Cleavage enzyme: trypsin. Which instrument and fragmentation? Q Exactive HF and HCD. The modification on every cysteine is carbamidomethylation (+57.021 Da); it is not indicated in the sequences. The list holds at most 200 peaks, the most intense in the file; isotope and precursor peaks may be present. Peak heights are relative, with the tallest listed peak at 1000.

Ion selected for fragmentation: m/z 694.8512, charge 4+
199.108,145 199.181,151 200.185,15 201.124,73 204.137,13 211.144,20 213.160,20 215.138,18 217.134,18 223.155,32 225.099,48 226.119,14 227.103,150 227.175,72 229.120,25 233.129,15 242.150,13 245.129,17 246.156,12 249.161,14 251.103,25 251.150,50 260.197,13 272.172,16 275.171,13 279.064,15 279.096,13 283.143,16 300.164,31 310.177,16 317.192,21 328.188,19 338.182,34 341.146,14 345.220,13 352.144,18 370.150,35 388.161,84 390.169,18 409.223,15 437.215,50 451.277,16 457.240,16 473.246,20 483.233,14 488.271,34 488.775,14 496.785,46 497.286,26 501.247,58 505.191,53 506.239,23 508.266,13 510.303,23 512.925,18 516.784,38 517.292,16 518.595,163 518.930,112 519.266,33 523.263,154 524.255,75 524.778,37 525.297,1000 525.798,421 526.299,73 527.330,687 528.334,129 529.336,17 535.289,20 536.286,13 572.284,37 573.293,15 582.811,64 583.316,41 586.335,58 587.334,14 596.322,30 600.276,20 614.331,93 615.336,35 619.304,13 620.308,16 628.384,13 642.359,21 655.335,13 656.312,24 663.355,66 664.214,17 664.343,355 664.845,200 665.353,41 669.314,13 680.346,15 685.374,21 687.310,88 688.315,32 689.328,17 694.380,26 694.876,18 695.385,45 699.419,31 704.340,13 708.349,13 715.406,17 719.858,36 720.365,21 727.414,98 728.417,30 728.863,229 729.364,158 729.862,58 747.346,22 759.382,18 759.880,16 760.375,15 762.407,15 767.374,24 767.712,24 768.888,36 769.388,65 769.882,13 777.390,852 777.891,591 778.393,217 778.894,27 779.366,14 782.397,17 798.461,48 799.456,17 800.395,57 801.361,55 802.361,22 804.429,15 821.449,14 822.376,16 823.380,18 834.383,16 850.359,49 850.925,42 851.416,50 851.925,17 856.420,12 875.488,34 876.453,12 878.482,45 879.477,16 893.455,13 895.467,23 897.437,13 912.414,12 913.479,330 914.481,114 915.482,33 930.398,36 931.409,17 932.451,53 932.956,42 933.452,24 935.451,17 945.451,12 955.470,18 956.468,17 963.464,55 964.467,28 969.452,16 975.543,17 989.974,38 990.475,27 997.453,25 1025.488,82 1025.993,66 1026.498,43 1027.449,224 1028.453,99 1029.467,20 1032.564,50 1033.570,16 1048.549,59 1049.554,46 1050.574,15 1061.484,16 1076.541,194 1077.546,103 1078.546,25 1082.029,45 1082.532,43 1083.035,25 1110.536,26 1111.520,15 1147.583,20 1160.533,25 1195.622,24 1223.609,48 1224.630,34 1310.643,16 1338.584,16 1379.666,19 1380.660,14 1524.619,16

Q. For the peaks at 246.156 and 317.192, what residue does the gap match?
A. Spacing 71.036 -> alanine (A), residue mass 71.037.

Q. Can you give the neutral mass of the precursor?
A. 2775.376 Da [(m/z − 1.00728) × 4].

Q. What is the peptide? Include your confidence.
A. ILYSHLADYFPEYDGPPRDPIAAR (confidence 99%)

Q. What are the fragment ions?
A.
y10++ 525.297
y14++ 777.390
y5+ 527.330
y14++ isotope 777.891
y10++ isotope 525.798
y12++ 664.343
b8+ 913.479
y13++ 728.863
y14++ 2nd isotope 778.393
y12++ isotope 664.845
b9+ 1076.541
y14+++ 518.595
y13++ isotope 729.364
a2+ 199.181
int PE 227.103
int PE-CO 199.108
y5+ isotope 528.334
b8+ isotope 914.481
y14+++ isotope 518.930
b9+ isotope 1077.546
b6+ 727.414
b5+ 614.331
int YSH 388.161
y18++ 1025.488
y10++ 2nd isotope 526.299
b2+ 227.175
y18++ isotope 1025.993
y11++ 582.811
a9+ 1048.549
a5+ 586.335
int LYSH 501.247
y13++ 2nd isotope 729.862
y16++ 932.451
int PEYD 505.191
int HL 251.150
int HLAD 437.215
y10-NH3+ 1032.564
int SH 225.099
b10+ 1223.609
y9++ 496.785
a9+ isotope 1049.554
y8-NH3+ 878.482
y19++ 1082.029
y18++ 2nd isotope 1026.498
y19++ isotope 1082.532
y15++ 850.925
y16++ isotope 932.956
y11++ isotope 583.316
y10-NH3++ 516.784
b17++ 989.974
y13-H2O++ 719.858
b5+ isotope 615.336
int YSH-H2O 370.150
y9-NH3++ 488.271
int SHL 338.182
b8+ 2nd isotope 915.482
y14+++ 2nd isotope 519.266
int HL-CO 223.155
a6+ 699.419
y3-NH3+ 300.164
b6+ isotope 728.417
b5-H2O+ 596.322
y14++ 3rd isotope 778.894
b17++ isotope 990.475
y9++ isotope 497.286
int YS 251.103
y19++ 2nd isotope 1083.035
b9+ 2nd isotope 1078.546
y20+++ isotope 767.712
a10+ 1195.622
y16++ 2nd isotope 933.452
y20+++ 767.374
y5-NH3+ 510.303
b8-H2O+ 895.467
y13-H2O++ isotope 720.365
y6+ 642.359
y3+ 317.192
int PI 211.144
y11-NH3+ 1147.583
int PEY 390.169
int FP-CO 217.134
int FP 245.129
y9-NH3+ 975.543
y5+ 2nd isotope 529.336
b8++ 457.240
y8-NH3+ isotope 879.477
y12-NH3+ 1310.643
y10-NH3+ isotope 1033.570
int SHLA 409.223
a2+ isotope 200.185
y9-NH3++ isotope 488.775
a5+ isotope 587.334
y12-H2O++ 655.335
int DY 279.096
y2+ 246.156